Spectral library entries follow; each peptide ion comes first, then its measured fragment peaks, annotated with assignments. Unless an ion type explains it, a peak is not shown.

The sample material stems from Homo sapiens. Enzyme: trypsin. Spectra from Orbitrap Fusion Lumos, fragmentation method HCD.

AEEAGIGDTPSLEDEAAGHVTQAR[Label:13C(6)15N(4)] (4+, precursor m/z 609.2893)
[171.11, 14] internal-GI
[173.09, 38] a2
[173.13, 7] internal-SL-CO
[183.08, 5] b2-H2O
[185.13, 4] y1
[199.11, 15] internal-TP
[201.09, 39] b2
[201.12, 3] internal-SL
[256.16, 3] y2
[258.11, 6] internal-EAG
[274.10, 6] internal-GDT
[286.14, 6] internal-IGD
[312.12, 3] b3-H2O
[330.13, 14] b3
[361.20, 7] y6^2
[384.22, 3] y3
[389.71, 7] y7^2
[425.23, 5] y8^2
[458.19, 4] b5
[460.75, 8] y9^2
[485.27, 22] y4
[525.27, 8] y10^2
[530.93, 63] y15^3
[564.61, 100] y16^3
[582.78, 18] y11^2
[584.34, 18] y5
[638.30, 6] y12-H2O^2
[647.31, 39] y12^2
[703.85, 18] y13^2
[721.40, 8] y6
[738.36, 45] y14-H2O^2
[747.36, 60] y14^2
[778.42, 21] y7
[786.88, 34] y15-H2O^2
[795.89, 29] y15^2
[837.41, 9] y16-H2O^2
[846.41, 8] y16^2
[849.46, 15] y8
[894.92, 3] y17-H2O^2
[903.93, 3] y17^2
[920.49, 9] y9
[923.43, 14] y18-H2O^2
[932.44, 16] y18^2
[1049.53, 6] y10
[1164.56, 8] y11
[1293.60, 6] y12
Est. probability: 99%